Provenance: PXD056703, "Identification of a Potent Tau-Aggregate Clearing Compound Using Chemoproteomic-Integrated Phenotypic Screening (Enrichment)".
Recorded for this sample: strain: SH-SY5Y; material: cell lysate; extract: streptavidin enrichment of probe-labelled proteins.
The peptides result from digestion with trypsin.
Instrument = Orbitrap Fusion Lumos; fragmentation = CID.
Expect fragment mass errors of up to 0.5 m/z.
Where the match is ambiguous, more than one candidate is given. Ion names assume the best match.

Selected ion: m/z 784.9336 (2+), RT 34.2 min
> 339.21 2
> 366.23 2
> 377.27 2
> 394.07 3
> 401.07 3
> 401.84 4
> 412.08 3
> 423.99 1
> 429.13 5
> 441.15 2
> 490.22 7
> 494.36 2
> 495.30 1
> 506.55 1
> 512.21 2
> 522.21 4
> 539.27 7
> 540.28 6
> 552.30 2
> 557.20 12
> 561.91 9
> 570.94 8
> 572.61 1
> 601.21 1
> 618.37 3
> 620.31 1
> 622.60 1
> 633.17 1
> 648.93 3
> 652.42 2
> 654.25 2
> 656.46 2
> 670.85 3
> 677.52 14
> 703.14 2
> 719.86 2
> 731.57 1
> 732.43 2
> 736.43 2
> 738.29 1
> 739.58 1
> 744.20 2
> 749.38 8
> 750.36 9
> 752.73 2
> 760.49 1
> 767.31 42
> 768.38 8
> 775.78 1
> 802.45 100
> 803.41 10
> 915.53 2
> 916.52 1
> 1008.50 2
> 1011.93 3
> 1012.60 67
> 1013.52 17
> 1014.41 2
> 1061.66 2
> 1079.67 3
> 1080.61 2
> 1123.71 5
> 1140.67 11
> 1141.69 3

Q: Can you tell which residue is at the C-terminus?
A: Residue: lysine (K).

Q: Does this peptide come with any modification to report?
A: Yes. Present: a TMT 6/10/11-plex tag on K14.

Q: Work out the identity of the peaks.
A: 490.22 = y(3) | 618.37 = y(4) | 802.45 = y(6) | 915.53 = y(7) | 1012.60 = y(8) | 1140.67 = y(9) | 570.94 = y(9)^2 | 648.93 = y(11)^2 | 677.52 = y(12)^2 | 429.13 = b(5) | 557.20 = b(6) | 767.31 = b(8) | 561.91 = y(9)-H2O^2 | 412.08 = b(5)-NH3 | 539.27 = b(6)-H2O | 749.38 = b(8)-H2O | 750.36 = b(8)-NH3 | 401.07 = a(5) | 768.38 = b(8) 13C | 803.41 = y(6) 13C | 916.52 = y(7) 13C | 1013.52 = y(8) 13C | 1141.69 = y(9) 13C

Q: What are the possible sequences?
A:
1. SQGGVQPIPSQGGK(+229.16), near certain

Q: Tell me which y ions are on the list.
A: y3, y4, y6, y7, y8, y9, y11 and y12.

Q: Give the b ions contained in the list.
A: b5, b6 and b8.